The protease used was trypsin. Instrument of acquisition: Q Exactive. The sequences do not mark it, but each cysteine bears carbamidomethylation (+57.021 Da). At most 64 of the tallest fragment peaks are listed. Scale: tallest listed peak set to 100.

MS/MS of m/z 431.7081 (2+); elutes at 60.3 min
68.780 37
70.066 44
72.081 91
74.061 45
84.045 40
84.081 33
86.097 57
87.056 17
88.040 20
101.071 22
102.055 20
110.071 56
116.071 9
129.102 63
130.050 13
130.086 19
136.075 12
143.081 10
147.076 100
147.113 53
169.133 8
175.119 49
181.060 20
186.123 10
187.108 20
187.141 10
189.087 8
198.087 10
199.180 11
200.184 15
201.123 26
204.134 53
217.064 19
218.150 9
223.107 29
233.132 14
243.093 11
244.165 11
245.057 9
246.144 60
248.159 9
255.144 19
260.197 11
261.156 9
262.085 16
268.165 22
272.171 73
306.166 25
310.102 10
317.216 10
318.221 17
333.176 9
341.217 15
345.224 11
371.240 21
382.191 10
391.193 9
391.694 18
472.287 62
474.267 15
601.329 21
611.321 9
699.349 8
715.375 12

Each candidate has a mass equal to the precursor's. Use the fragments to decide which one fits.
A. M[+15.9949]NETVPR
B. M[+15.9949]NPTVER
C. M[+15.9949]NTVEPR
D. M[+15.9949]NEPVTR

M[+15.9949]NETVPR, listed as A. Matched b and y ion counts: 7 for A, 4 for B, 5 for C and 5 for D.

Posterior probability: 99%
Annotation:
* 175.12 = y(1)
* 272.17 = y(2)
* 371.24 = y(3)
* 472.29 = y(4)
* 601.33 = y(5)
* 715.38 = y(6)
* 262.09 = b(2)
* 255.14 = y(2)-17
* 198.09 = b(2)-64
* 245.06 = b(2)-17
* 70.07 = imm(P)
* 72.08 = imm(V)
* 74.06 = imm(T)
* 84.05 = imm(E-18)
* 87.06 = imm(N)
* 102.06 = imm(E)